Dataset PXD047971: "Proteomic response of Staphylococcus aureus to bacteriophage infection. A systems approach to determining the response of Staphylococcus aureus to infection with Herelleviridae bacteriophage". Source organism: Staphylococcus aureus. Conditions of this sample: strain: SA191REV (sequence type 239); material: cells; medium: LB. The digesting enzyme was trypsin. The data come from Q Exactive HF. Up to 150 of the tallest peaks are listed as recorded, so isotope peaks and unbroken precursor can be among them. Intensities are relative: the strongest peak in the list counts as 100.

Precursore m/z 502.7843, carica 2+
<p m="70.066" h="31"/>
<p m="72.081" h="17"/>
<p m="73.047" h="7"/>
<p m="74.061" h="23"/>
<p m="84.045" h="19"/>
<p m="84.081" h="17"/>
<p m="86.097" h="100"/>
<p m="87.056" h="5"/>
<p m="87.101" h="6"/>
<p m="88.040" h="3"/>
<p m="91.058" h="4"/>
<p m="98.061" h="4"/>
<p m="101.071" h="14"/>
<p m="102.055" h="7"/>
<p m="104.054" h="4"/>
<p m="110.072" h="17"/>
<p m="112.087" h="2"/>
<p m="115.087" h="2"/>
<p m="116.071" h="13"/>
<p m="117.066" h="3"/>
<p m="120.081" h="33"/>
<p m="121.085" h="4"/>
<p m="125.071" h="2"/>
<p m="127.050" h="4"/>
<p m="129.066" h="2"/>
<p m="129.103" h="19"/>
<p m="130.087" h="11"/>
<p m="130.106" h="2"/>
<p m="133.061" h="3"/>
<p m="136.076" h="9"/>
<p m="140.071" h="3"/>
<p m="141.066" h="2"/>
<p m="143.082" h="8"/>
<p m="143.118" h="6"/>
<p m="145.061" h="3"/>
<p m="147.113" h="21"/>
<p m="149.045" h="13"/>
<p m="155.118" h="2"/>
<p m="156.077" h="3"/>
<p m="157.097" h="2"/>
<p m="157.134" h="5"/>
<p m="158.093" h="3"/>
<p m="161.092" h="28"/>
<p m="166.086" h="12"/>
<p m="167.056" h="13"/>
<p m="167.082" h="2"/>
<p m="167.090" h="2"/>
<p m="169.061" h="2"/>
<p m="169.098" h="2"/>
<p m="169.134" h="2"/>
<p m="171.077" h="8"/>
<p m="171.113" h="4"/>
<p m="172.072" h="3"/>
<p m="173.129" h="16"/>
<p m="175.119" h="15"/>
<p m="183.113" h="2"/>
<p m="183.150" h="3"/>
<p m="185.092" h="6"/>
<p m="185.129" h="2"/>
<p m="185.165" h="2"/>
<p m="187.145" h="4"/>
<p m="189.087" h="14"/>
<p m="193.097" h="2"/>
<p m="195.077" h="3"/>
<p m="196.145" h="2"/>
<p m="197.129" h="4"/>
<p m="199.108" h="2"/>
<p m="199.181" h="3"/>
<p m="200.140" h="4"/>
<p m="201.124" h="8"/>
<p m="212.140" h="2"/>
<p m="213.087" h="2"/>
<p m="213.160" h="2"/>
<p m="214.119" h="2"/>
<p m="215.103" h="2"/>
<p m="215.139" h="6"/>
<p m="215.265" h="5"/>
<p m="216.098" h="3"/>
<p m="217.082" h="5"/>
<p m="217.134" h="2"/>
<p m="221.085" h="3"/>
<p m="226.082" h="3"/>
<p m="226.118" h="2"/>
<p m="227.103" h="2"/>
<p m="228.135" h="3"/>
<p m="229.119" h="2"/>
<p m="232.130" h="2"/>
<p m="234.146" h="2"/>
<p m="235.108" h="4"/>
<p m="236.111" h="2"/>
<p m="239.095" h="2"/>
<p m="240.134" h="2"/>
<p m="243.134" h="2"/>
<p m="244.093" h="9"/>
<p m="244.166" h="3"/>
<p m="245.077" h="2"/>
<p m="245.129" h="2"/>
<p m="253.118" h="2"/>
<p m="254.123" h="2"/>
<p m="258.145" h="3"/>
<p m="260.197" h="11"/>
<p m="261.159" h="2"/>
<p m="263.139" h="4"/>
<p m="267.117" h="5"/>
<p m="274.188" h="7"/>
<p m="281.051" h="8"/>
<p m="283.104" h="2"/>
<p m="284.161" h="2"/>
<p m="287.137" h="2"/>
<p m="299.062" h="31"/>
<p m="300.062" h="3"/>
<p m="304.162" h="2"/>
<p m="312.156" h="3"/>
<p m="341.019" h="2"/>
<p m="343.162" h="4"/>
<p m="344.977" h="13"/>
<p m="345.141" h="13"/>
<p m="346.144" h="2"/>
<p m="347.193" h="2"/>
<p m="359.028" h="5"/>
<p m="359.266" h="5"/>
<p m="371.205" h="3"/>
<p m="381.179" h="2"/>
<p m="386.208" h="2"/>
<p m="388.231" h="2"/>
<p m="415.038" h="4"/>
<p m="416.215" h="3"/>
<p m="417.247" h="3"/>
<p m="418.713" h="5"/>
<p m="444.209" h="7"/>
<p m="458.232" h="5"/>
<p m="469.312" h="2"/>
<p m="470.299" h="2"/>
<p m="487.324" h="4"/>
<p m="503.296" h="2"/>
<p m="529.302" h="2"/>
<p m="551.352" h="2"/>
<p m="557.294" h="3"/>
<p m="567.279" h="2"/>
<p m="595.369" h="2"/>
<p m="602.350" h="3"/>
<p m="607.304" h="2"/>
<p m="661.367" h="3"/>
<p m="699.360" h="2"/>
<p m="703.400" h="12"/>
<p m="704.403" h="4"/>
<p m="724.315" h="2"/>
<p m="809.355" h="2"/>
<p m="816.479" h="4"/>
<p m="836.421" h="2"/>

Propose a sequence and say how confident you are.
TSLTDQVLK (99%)

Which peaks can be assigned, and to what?
imm V 72.08
a_1 74.06
imm Q-NH3 84.05
imm K-NH3 84.08
imm L/I 86.10
imm L/I M+1 87.10
imm D 88.04
imm Q 101.07
y_1-H2O 129.10
y_1-NH3 130.09
y_1-H2O M+1 130.11
y_1 147.11
a_2 161.09
b_2-H2O 171.08
b_2 189.09
y_4^2 244.17
y_2 260.20
b_3-H2O 284.16
internal DQV 343.16
internal TDQ 345.14
internal TDQ M+1 346.14
y_3 359.27
internal TDQV 444.21
y_4-H2O 469.31
y_4-NH3 470.30
y_4 487.32
y_5 602.35
y_6 703.40
y_6 M+1 704.40
y_7 816.48

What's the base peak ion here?
m/z 86.097 is imm L/I: the immonium ion of leucine or isoleucine.

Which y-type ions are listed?
y1, y2, y3, y4, y5, y6 and y7.

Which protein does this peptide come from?
Protein DltD (dltD, A0A6G4N437), residues 41 to 49 (not unique: other genes encoding it, 3).

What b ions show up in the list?
b2.